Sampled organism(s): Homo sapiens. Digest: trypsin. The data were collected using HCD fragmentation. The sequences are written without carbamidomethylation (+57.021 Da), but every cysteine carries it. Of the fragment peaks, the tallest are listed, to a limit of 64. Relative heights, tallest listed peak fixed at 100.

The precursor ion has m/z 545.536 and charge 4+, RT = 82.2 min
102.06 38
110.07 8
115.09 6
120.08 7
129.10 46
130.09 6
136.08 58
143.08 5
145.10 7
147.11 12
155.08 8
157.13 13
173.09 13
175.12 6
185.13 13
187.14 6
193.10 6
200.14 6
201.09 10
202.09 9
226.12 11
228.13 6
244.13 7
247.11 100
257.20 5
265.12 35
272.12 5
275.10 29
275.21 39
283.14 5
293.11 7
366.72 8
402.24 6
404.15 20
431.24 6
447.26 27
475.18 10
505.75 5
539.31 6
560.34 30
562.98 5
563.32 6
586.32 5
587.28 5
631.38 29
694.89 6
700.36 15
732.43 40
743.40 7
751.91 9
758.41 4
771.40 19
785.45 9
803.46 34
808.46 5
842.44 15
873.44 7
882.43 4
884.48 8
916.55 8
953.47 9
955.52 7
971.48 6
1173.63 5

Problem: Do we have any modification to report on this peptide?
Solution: No, none to report.

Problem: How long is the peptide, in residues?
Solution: 21 residues long.

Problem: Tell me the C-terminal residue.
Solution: Lysine, symbol K.

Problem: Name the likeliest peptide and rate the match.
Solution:
1. EYEAALNSKDAALATALGDKK (confident, 99%)

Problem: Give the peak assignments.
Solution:
147.11: y1
275.21: y2
447.26: y4
560.34: y5
631.38: y6
732.43: y7
366.72: y7^2+
803.46: y8
402.24: y8^2+
916.55: y9
694.89: y14^2+
751.91: y15^2+
808.46: y16^2+
539.31: y16^3+
562.98: y17^3+
293.11: b2
129.10: y1-H2O
130.09: y1-NH3
257.20: y2-H2O
785.45: y8-H2O
743.40: y15-NH3^2+
275.10: b2-H2O
404.15: b3-H2O
475.18: b4-H2O
102.06: a1
265.12: a2
115.09: internal-AA-CO
143.08: internal-AA
145.10: internal-AT-CO
155.08: internal-AT-H2O
157.13: internal-AL-CO
173.09: internal-AT
185.13: internal-AL
200.14: internal-LN-CO
201.09: internal-EA
228.13: internal-LN
244.13: internal-KD
272.12: internal-EAA
136.08: immonium Y
563.32: y17^3+ 13C